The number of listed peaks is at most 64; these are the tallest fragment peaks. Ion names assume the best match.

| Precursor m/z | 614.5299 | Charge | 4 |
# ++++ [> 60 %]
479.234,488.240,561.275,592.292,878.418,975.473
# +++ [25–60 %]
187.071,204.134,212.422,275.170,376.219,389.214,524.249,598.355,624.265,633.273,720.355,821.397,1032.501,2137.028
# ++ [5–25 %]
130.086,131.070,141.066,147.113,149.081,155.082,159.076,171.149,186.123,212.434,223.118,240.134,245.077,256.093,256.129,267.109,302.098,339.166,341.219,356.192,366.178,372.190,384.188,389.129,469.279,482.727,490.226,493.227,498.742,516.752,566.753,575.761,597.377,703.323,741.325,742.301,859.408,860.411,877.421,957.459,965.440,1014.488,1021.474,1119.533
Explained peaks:
- y1+, 147.113
- y2+, 204.134
- y3+, 275.170
- y4+, 376.219
- y6+, 592.292
- y7+, 720.355
- y8+, 821.397
- y9+, 878.418
- y10+, 975.473
- y10++, 488.240
- y11+, 1032.501
- y11++, 516.752
- y12+, 1119.533
- b4+, 524.249
- b9+, 877.421
- b10++, 482.727
- b11+, 1021.474
- b12++, 575.761
- b13++, 633.273
- y1-NH3+, 130.086
- y2-H2O+, 186.123
- y7-NH3+, 703.323
- y9-H2O+, 860.411
- y10-H2O+, 957.459
- y10-H2O++, 479.234
- y11-H2O+, 1014.488
- b2-H2O+, 240.134
- b7-H2O++, 366.178
- b9-H2O+, 859.408
- b12-H2O++, 566.753
- b13-H2O++, 624.265
- int(AS-H2O), 141.066
- int(GP), 155.082
- int(AS), 159.076
- int(GE), 187.071
- int(ED), 245.077
- int(PGT), 256.129
- int(EH), 267.109
- int(GED), 302.098
- int(PGTQ), 384.188
- int(SGED), 389.129
Assignment: EKEHPAGGASGEDASGPGTQSETAGK - 99%
Chemical formula: C98H155N31O43; Theoretical neutral mass: 2454.0895 Da; Error: +0.4 ppm; Share of listed intensity explained: 72%; Protein match: Nuclear mitotic apparatus protein 1 (Numa1, E9Q7G0); Location: 1085-1110; Taxon: Mus musculus; Order not shown by the fragments: E1-H4, P5-A9, S21-E22

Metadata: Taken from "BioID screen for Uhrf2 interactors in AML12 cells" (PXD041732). Origin (species): Mus musculus. Experimental condition: strain: AML12; material: hepatocyte cell line cells; genotype: doxycycline-inducible Uhrf2-BioID; treatment: doxycycline + MG-132; dose: doxycycline 10 ug/ml, MG-132 5 uM; medium: DMEM, 10% FBS, 1% penicillin/streptomycin, 50 uM biotin; extract: streptavidin pull-down of biotinylated proteins. Cleaved with trypsin. Data were collected on Q Exactive HF.